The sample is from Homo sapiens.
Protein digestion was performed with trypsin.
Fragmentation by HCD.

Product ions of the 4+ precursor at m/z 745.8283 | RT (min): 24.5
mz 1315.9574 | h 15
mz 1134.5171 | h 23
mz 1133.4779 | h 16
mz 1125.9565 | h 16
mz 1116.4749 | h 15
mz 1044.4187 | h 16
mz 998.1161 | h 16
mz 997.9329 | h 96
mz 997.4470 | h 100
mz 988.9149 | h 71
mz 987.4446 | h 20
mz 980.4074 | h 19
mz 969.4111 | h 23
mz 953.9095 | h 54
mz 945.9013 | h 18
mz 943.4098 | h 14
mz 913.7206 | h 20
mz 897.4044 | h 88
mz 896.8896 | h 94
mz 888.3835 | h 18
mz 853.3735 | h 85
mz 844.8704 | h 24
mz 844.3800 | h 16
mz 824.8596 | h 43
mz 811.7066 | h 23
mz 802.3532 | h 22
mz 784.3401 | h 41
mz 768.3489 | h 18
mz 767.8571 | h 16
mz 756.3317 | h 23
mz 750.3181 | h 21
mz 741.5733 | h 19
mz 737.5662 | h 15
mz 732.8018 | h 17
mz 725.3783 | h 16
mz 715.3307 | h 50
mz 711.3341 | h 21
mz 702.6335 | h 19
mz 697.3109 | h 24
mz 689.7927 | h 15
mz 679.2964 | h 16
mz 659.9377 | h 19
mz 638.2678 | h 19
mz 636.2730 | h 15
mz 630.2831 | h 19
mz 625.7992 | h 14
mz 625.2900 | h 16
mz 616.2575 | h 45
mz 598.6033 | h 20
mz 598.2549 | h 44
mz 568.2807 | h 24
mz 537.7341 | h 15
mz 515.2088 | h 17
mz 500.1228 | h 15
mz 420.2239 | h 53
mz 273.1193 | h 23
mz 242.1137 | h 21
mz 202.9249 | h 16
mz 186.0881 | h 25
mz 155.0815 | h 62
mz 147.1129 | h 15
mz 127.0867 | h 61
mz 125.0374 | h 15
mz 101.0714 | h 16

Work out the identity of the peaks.
imm. Q (101.0714), a2 (127.0867), y1 (147.1129), b2 (155.0815), int GQ (186.0881), b3 (242.1137), int SGQ (273.1193), y3 (420.2239), b6 (515.2088), y16 3+ (598.2549), b7 (616.2575), y10 2+ (625.2900), y17 3+ (636.2730), b8-H2O (697.3109), b8 (715.3307), p-NH3 4+ (741.5733), y13 2+ (767.8571), b9-H2O (784.3401), b9 (802.3532), y14 2+ (824.8596), y15-H2O 2+ (844.3800), y15-NH3 2+ (844.8704), y15 2+ (853.3735), y16-NH3 2+ (888.3835), y16 2+ (896.8896), y26 3+ (913.7206), y17 2+ (953.9095), b11-H2O (969.4111), b11 (987.4446), y18-NH3 2+ (988.9149), y18 2+ (997.4470), y21 2+ (1133.4779)

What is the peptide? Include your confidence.
GPSGTDTVSGQSNSGNNGNN[Deamidated]GKEREDSWK
Match confidence: 85%
Also possible: GPSGTDTVSGQSNSGNN[Deamidated]GNNGKEREDSWK [5%]
Too few site-determining ions to place the modification firmly.

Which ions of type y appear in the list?
y1, y3, y10, y13, y14, y15, y16, y17, y18, y21 and y26.

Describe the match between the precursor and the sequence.
Error +0.5 ppm vs. calculated m/z 745.8279.

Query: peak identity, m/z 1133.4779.
The ion at m/z 1133.4779 is y21 2+, corresponding to the last 21 residues (SGQSNSGNNGNNGKEREDSWK), charge 2+.